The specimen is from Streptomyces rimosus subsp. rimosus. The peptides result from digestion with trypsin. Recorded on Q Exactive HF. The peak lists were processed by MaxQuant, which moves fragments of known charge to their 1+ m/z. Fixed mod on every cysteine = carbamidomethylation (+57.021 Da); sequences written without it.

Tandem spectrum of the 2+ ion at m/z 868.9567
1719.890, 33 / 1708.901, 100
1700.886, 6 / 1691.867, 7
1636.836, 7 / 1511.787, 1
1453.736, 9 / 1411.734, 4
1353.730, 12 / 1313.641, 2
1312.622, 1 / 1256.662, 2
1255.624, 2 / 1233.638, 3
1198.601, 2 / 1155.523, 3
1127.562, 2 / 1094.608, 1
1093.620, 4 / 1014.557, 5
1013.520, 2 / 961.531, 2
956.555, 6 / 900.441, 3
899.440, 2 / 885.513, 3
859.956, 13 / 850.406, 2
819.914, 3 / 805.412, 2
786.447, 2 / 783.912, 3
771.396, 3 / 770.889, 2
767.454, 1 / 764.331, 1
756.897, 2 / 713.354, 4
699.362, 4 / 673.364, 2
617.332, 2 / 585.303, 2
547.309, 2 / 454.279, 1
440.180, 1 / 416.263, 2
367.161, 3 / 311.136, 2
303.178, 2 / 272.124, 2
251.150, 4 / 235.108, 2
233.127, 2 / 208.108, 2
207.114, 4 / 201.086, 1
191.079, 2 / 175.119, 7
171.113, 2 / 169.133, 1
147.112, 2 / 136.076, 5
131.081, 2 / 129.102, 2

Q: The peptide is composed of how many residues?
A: It has 16 residues.

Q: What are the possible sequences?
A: QPGTPYHAVIQEGALR
ID confidence: 0.99

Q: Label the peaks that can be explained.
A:
immonium Y: 136.08
y1+: 175.12
b2-H2O+: 208.11
b4-NH3+: 367.16
y4+: 416.26
y10++: 547.31
y6+: 673.36
b7-NH3+: 764.33
y7+: 786.45
p-H2O++: 859.96
y8+: 885.51
y9+: 956.56
y10+: 1093.62
y11+: 1256.66
y12+: 1353.73
y14+: 1511.79

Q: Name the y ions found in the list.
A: y1, y4, y6, y7, y8, y9, y10, y11, y12 and y14.

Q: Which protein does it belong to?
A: HTH cro/C1-type domain-containing protein (SRIMR7_16860, A0ABY3Z255), residues 161 to 176.